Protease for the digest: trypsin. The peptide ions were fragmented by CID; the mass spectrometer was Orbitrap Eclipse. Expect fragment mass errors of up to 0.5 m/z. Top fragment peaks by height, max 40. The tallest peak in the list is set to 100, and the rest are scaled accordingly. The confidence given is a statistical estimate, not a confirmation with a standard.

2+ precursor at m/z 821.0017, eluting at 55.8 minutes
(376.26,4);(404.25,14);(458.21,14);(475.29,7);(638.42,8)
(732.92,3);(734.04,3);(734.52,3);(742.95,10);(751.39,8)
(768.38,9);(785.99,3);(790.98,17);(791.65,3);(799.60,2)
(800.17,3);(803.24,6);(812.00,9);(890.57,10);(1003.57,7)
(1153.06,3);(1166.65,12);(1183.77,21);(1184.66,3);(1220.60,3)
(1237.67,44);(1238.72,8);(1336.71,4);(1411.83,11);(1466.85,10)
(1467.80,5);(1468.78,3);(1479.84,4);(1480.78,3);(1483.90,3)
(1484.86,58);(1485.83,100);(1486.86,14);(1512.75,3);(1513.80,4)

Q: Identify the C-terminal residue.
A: Arginine (R).

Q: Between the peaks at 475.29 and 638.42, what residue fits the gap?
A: Gap of 163.13 observed, consistent with residue mass 163.06 for tyrosine (Y).

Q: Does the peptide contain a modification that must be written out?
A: Yes, it carries a TMTpro tag on the N-terminus and a TMTpro tag on K5.

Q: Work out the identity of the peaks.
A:
m/z 458.21: y4
m/z 890.57: y5 +K[TMTpro]
m/z 1003.57: y6 +I
m/z 1166.65: y7 +Y
m/z 1237.67: y8 +A
m/z 404.25: b1 +[TMTpro]-V
m/z 475.29: b2 +A
m/z 638.42: b3 +Y
m/z 751.39: b4 +I
m/z 1183.77: b5 +K[TMTpro]
m/z 1466.85: b8 +PGE
m/z 734.04: b8++
m/z 1220.60: y8-NH3
m/z 376.26: a1
m/z 812.00: p-H2O++
m/z 1184.66: b5 isotope
m/z 1238.72: y8 isotope
m/z 1467.80: b8 isotope

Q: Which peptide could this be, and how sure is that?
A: [TMTpro]-VAYIK[TMTpro]PGER [99%]

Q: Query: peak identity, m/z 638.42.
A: m/z 638.42 represents b3, namely the first 3 residues (VAY), charge 1+.

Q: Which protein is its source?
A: Zinc metalloproteinase / aureolysin (KY5_6977c, A0A291QKM1), residues 750 to 758.

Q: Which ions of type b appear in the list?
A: b1, b2, b3, b4, b5 and b8.

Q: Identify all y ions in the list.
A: y4, y5, y6, y7 and y8.